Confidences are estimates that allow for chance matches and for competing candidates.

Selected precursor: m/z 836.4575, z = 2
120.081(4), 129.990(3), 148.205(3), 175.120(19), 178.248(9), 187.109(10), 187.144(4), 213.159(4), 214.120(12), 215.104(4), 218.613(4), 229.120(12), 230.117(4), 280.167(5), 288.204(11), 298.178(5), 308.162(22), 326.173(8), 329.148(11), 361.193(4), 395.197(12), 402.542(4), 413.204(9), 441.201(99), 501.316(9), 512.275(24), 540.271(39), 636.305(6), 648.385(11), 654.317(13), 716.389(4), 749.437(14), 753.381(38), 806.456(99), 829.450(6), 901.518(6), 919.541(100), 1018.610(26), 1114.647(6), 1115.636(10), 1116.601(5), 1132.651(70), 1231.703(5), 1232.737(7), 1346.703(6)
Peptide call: [Gln->pyro-Glu]-QTIDVNVLGTFNVIR [very strong, 99%]
PTMs: cyclisation to pyroglutamate on the N-terminus
Calculated monoisotopic mass: 1670.8992 Da
Mass error: +0.8 ppm
Source protein: 3-hydroxyacyl-CoA dehydrogenase type-2 (ard-1, Q19102)
Species: Caenorhabditis elegans
Stretches of unproven order: Q1-I3, N12-V13
Fragment annotation: {"120.081": "Imm-F", "175.120": "y1", "187.109": "internal DV-CO", "213.159": "internal VL", "214.120": "internal VN", "215.104": "internal DV", "229.120": "internal ID", "288.204": "y2", "298.178": "a3", "308.162": "b3-H2O", "326.173": "b3", "329.148": "internal DVN", "413.204": "a4", "441.201": "b4", "501.316": "y4", "512.275": "a5", "540.271": "b5", "636.305": "b6-H2O", "648.385": "y5", "654.317": "b6", "749.437": "y6", "753.381": "b7", "806.456": "y7", "919.541": "y8", "1018.610": "y9", "1114.647": "y10-H2O", "1115.636": "y10-NH3", "1132.651": "y10"}

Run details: The sample material stems from Caenorhabditis elegans. Conditions of this sample: material: whole body; genotype: wild type; treatment: Pseudomonas lurida MYb11; time: 12 h post L4 (young adult); medium: peptone-free medium plates. The proteins had been digested by trypsin. MS2 spectra: HCD, acquired on Orbitrap Fusion Lumos.